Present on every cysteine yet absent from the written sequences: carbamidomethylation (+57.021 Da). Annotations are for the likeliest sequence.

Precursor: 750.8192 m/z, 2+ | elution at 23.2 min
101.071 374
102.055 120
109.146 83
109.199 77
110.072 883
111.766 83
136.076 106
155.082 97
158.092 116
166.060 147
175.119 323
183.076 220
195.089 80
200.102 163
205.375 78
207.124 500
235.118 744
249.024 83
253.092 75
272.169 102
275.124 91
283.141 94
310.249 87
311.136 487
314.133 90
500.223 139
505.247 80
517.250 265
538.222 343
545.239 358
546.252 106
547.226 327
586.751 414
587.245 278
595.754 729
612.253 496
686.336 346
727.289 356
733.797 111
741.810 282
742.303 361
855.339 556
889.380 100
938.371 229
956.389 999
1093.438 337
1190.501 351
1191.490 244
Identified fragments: Q immonium at 101.071, H immonium at 110.072, Y immonium at 136.076, a(2) at 155.082, y(1)-NH3 at 158.092, y(1) at 175.119, b(2) at 183.076, AQ internal at 200.102, PH-CO internal at 207.124, PH internal at 235.118, a(3) at 283.141, b(3) at 311.136, a(5) at 517.250, y(8)-H2O++ at 538.222, b(5) at 545.239, y(8)++ at 547.226, y(9)-H2O++ at 586.751, y(9)-NH3++ at 587.245, y(9)++ at 595.754, y(4) at 612.253, y(5) at 727.289, precursor-H2O++ at 741.810, precursor-NH3++ at 742.303, y(6) at 855.339, b(8) at 889.380, y(7)-H2O at 938.371, y(7) at 956.389, y(8) at 1093.438, y(9) at 1190.501
Suggested sequence: [-17.0265]-QAQPHTQDNCYR
Match confidence: 99%
Calculated monoisotopic mass: 1499.6212 Da; Precursor error: +1.8 ppm; Matched intensity: 83%; Bond coverage: 8 of 11; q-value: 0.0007; Observed mass: 1499.624 Da

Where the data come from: Enzyme used for proteolysis: trypsin. Acquisition: HCD on Q Exactive HF.